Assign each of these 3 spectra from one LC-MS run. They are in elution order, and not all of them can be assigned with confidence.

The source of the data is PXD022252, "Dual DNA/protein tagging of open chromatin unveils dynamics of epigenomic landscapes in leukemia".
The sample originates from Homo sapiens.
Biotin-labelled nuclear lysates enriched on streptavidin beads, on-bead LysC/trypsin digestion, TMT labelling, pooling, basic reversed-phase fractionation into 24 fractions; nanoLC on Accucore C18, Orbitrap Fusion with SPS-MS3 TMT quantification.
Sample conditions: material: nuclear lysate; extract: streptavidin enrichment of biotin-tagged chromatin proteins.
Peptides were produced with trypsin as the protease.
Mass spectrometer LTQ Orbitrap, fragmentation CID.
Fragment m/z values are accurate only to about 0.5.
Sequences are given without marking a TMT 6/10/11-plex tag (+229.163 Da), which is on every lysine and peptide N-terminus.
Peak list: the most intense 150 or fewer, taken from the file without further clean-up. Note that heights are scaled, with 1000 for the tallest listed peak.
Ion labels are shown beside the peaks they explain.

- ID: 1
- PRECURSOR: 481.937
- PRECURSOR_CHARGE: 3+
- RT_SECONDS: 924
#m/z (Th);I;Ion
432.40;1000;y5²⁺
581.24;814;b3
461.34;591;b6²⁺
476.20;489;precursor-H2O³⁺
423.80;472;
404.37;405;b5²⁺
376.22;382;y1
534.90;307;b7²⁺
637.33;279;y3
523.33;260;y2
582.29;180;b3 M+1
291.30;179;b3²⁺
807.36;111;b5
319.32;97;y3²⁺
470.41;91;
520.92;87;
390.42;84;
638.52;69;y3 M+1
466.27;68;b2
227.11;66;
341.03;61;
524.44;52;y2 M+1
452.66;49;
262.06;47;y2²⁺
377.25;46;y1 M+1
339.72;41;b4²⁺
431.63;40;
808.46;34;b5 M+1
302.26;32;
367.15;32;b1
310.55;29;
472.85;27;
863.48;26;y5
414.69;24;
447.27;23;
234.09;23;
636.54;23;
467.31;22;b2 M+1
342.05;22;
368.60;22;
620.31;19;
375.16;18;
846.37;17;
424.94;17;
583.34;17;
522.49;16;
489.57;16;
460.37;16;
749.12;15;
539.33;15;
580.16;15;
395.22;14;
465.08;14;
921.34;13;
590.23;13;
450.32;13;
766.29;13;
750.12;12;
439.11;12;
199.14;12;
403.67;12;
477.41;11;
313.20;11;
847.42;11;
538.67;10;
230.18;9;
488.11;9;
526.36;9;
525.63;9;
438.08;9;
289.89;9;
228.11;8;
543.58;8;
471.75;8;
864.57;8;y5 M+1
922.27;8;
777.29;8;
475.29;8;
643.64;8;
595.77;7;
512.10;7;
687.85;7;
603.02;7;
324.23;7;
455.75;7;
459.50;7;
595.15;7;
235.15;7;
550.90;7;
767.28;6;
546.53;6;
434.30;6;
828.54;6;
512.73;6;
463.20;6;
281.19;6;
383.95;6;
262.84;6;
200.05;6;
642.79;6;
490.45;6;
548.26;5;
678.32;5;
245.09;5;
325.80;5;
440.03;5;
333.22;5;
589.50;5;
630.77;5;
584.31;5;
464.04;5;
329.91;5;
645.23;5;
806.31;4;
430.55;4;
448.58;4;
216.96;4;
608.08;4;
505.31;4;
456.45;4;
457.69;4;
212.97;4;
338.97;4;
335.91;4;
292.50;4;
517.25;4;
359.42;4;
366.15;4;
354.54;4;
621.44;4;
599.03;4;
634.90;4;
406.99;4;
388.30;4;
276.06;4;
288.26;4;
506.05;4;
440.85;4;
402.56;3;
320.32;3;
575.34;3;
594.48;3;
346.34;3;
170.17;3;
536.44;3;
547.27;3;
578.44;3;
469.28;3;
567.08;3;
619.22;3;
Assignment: HVDPENFK 0.99
Calculated mass: 1442.7924 Da
Explained intensity: 74%
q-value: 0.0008

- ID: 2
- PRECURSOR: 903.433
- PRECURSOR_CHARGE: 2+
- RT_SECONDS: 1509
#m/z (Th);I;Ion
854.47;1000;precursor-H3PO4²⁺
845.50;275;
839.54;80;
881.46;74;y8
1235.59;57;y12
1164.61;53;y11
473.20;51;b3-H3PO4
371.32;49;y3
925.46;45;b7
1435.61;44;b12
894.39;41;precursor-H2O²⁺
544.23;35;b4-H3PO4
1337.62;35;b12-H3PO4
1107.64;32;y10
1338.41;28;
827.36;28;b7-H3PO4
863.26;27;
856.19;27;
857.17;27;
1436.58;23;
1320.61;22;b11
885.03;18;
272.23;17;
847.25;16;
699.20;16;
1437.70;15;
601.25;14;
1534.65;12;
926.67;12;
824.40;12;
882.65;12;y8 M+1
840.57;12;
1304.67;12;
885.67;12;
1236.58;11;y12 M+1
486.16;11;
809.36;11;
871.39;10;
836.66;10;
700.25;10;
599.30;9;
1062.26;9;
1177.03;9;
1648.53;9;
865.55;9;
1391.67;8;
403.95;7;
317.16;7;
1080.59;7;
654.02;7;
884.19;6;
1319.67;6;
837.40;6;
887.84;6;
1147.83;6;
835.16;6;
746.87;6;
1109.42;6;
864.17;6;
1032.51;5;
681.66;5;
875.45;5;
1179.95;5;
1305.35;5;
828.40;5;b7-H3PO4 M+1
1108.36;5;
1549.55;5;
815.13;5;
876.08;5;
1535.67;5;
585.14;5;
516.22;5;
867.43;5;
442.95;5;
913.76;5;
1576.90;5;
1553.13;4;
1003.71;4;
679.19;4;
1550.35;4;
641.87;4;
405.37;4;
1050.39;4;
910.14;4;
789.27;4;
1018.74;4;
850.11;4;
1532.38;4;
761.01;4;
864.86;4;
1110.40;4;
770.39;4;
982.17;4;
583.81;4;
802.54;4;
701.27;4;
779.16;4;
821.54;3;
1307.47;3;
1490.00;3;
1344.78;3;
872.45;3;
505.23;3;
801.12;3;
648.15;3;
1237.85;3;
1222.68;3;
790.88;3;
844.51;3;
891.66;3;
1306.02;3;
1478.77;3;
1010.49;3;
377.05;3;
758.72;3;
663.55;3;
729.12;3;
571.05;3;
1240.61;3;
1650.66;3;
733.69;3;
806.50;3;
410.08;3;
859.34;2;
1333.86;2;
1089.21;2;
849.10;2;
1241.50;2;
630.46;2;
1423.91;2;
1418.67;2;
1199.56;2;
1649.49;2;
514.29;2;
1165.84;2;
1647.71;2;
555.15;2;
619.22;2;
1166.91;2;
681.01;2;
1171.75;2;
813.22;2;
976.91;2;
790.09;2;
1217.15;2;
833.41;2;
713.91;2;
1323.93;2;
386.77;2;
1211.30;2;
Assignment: SSS[Phospho]AGPEGPQLDVPR 0.70; or SS[Phospho]SAGPEGPQLDVPR 0.15; or S[Phospho]SSAGPEGPQLDVPR 0.10
The peaks do not settle the modification site.
Protein match: Protein CBFA2T3 (CBFA2T3, O75081)
Location: 457-471

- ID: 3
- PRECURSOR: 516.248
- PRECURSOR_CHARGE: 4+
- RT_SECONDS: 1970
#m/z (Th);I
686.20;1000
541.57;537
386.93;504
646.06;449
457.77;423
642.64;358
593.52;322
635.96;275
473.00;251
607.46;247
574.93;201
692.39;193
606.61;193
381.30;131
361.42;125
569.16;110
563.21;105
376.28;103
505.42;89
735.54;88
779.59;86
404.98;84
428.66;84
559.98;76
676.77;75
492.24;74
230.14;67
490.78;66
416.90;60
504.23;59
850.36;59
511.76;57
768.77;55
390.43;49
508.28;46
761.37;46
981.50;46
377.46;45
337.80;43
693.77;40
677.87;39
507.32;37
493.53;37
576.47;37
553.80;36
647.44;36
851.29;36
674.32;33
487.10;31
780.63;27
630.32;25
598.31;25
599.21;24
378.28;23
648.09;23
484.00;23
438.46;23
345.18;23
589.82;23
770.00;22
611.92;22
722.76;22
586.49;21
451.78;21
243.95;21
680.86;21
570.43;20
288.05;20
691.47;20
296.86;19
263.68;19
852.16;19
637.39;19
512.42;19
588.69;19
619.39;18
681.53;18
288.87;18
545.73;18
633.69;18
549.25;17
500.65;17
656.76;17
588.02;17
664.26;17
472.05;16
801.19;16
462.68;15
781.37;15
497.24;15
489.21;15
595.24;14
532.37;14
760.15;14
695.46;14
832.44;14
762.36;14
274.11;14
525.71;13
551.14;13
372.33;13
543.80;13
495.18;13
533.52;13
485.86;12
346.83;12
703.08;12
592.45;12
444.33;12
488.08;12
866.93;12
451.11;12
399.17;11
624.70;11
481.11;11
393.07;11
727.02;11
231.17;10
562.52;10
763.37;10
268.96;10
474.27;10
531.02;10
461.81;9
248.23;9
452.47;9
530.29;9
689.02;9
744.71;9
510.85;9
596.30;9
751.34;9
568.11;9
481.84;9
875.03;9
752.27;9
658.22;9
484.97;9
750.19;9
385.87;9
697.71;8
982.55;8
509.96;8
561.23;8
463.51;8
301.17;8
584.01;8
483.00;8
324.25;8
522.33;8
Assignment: none found